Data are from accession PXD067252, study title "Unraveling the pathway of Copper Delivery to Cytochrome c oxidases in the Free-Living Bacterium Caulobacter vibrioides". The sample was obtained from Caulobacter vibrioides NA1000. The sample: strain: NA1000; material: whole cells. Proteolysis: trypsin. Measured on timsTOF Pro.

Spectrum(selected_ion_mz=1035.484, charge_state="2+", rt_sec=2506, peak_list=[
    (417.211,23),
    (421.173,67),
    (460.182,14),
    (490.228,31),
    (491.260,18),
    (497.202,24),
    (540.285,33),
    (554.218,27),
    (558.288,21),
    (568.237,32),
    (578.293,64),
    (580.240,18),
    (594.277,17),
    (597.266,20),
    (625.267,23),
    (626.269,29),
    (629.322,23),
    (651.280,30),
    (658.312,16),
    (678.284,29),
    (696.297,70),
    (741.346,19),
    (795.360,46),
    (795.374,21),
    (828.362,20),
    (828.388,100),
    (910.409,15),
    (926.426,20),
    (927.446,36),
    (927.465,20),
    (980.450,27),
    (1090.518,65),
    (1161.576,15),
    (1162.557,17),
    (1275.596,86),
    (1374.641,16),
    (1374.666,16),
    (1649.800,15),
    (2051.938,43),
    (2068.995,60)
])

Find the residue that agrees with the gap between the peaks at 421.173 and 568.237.
Delta = 147.064; match: phenylalanine (F) (residue mass 147.068).

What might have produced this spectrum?
AAYDFGAVNAYVSYSTGWK
Match probability: 99%

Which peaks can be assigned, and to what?
491.260 [y4] | 578.293 [y5] | 741.346 [y6] | 828.388 [y7] | 927.465 [y8] | 1090.518 [y9] | 1161.576 [y10] | 1275.596 [y11] | 1374.666 [y12] | 1649.800 [y15] | 421.173 [b4] | 568.237 [b5] | 625.267 [b6] | 696.297 [b7] | 795.374 [b8] | 980.450 [b10] | 678.284 [b7-H2O] | 597.266 [a6] | 497.202 [int AYDF]